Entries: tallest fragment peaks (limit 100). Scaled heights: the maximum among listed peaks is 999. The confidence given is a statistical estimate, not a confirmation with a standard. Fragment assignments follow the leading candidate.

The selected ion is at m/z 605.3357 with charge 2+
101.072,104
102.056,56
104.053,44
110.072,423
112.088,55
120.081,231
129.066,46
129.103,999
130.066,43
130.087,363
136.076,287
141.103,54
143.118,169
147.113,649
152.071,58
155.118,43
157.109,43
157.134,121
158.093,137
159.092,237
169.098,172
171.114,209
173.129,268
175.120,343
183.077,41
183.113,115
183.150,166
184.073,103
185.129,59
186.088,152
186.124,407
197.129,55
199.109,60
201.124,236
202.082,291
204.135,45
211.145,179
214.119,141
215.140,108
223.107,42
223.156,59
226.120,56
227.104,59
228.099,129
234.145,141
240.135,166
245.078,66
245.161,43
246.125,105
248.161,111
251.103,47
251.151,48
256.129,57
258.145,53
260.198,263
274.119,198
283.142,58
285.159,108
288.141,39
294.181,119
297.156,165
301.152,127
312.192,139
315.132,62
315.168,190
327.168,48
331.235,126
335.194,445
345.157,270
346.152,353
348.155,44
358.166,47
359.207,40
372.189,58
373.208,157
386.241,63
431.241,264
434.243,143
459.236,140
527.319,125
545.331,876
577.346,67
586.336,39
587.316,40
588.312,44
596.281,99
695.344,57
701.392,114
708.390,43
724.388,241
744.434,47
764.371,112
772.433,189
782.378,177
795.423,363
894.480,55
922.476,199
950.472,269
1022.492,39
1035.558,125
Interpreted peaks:
E immonium	102.056
R-NH3 immonium	112.088
F immonium	120.081
y1-H2O+	129.103
y1-NH3+	130.087
Y immonium	136.076
y1+	147.113
y2+	260.198
y3+	331.235
b4+	596.281
b5+	695.344
b6-H2O+	764.371
b6+	782.378
a8+	922.476
b8+	950.472
y9-H2O+	1035.558
Assignment: RFYEVSPAIK
Confidence: almost certain
PTMs: none
Elemental formula: C57H88N14O15
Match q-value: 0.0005
Protein match: PrnX protein (NCU04777, Q7S632)
Position in protein: 198-207
Taxon: Neurospora crassa
Order taken from the database: R1-E4

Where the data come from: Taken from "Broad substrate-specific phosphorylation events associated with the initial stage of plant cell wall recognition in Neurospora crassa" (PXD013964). The biological material was derived from Neurospora crassa. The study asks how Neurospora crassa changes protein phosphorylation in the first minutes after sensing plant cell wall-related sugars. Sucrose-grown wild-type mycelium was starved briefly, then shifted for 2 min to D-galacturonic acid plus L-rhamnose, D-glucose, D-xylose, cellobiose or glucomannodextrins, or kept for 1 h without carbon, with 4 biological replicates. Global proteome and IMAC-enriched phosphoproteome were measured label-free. Sample details: strain: FGSC 2489; genotype: wild type; medium: Vogel's salts, pre-grown on 2% sucrose; treatment: D-xylose; dose: 2 mM; time: 2 minute. The protease here was trypsin. Recorded on Q Exactive.